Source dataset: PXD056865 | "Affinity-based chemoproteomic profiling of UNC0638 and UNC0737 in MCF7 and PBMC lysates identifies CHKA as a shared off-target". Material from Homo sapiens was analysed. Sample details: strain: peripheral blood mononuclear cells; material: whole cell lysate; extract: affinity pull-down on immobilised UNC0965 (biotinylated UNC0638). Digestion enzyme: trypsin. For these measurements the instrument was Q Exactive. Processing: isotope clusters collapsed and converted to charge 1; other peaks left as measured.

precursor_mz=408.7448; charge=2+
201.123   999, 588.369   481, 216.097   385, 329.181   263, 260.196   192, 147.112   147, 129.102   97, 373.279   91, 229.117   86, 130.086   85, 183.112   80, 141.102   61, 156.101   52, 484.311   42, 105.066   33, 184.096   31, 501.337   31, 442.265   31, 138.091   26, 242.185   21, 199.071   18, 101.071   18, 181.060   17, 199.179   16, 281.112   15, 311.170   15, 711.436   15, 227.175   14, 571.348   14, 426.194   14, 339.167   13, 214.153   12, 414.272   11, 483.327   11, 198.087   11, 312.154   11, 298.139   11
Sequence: DLSQILK - 99%
Elemental formula: C36H65N9O12
Calculated monoisotopic mass: 815.4753 Da
Mass error: -0.3 ppm
Bonds covered: 5 of 6
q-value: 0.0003
Ions assigned:
  101.071 Imm-Q
  129.102 y1-H2O+
  130.086 y1-NH3+
  147.112 y1+
  198.087 internal SQ-H2O
  199.179 internal IL-CO
  201.123 a2+
  216.097 internal SQ
  227.175 internal IL
  229.117 b2+
  242.185 y2-H2O+
  260.196 y2+
  298.139 b3-H2O+
  311.170 internal LSQ-H2O
  329.181 internal LSQ
  373.279 y3+
  426.194 b4-H2O+
  442.265 internal LSQI
  483.327 y4-H2O+
  484.311 y4-NH3+
  501.337 y4+
  571.348 y5-NH3+
  588.369 y5+